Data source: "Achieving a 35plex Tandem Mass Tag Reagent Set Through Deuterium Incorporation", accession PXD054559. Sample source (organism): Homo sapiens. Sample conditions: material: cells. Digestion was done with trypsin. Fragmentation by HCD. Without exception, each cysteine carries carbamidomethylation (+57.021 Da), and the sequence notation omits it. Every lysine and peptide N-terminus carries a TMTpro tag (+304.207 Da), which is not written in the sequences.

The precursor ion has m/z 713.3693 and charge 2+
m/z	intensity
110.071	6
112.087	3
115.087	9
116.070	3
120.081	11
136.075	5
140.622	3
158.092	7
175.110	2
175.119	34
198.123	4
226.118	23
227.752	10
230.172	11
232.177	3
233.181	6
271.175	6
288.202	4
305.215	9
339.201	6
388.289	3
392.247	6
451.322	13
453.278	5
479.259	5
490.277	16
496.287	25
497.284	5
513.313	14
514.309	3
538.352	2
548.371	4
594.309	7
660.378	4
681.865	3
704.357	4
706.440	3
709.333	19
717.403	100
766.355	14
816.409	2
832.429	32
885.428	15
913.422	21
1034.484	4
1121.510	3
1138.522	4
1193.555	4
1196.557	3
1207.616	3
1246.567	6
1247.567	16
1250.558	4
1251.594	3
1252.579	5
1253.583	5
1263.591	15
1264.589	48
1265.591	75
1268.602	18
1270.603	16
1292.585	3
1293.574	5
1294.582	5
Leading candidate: SSDDGFPQIR
Confidence: almost certain, 99%
Next best: none
Modifications: only the fixed ones
Monoisotopic mass: 1424.7220 Da
Mass error: +1.4 ppm
Protein: Sialate O-acetylesterase (SIAE, Q9HAT2)
Taxon: Homo sapiens
Order not fixed by the main ion series: S2-D3, P7-Q8
Ions assigned: Imm-R-NH3 = 112.087, Imm-F = 120.081, y1-NH3 = 158.092, y1 = 175.119, internal-PQ-CO = 198.123, internal-PQ = 226.118, y2-NH3 = 271.175, y2 = 288.202, intact tag = 305.215, internal-PQI = 339.201, b1 = 392.247, y4-NH3 = 496.287, y4 = 513.313, b3 = 594.309, y5 = 660.378, parent-H2O++ = 704.357, b4 = 709.333, y6 = 717.403, b5 = 766.355, y7 = 832.429, a6 = 885.428, b6 = 913.422, y9 = 1034.484, b8-NH3 = 1121.510, b8 = 1138.522, b9 = 1251.594